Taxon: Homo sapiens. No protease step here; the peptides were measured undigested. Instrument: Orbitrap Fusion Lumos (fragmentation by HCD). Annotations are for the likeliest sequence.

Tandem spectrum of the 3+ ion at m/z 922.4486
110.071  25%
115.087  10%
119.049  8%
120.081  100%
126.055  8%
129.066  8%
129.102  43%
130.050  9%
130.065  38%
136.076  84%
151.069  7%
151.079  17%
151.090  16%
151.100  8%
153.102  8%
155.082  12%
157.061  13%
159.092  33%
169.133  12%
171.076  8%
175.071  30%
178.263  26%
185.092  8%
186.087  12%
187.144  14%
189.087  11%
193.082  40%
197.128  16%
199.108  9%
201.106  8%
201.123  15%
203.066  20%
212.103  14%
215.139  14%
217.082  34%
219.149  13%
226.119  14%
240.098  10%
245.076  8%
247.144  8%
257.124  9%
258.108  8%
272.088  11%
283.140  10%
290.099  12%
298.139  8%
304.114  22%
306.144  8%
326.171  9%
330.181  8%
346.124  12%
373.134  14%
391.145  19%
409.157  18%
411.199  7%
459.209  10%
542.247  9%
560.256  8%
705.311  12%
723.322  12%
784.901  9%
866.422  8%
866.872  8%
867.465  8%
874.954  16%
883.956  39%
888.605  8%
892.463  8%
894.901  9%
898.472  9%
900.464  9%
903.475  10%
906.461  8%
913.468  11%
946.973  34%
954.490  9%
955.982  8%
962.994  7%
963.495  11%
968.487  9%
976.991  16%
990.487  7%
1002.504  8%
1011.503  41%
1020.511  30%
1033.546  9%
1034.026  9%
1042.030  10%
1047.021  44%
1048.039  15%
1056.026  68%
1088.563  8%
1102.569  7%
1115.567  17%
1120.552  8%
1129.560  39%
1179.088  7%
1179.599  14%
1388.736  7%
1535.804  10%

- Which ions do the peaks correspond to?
  193.082: y2 +SS
409.157: y4 +TD
215.139: b2 +LT
459.209: b4 +ED
560.256: b5 +T
723.322: b6 +Y
784.901: b13++
883.956: b15++ +PT
976.991: b16++ +W
1020.511: b17++ +S
1056.026: b18++ +A
1129.560: b19++ +F
1179.088: b20++ +V
175.071: y2-H2O
290.099: y3-H2O
391.145: y4-H2O
197.128: b2-H2O
326.171: b3-H2O
542.247: b5-H2O
705.311: b6-H2O
874.954: b15-H2O++
1011.503: b17-H2O++
1047.021: b18-H2O++
1120.552: b19-H2O++
187.144: a2
171.076: int(TS-H2O)
185.092: int(SP)
189.087: int(TS)
199.108: int(PT)
201.123: int(VT)
203.066: int(DS)
217.082: int(DT)
219.149: int(FV-CO)
245.076: int(ED)
247.144: int(FV)
304.114: int(TDS)
306.144: int(SAF)
346.124: int(TED)
120.081: imm F
136.076: imm Y
159.092: imm W
1179.599: b20++ 13C

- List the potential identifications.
  LTEDTYKPRIYTSPTWSAFVTDSS - high

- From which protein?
  Galectin-3-binding protein (LGALS3BP, Q08380), residues 399 to 422.

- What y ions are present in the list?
  y2 and y4.

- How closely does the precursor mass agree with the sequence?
  Expected m/z 922.4483; deviation +0.3 ppm.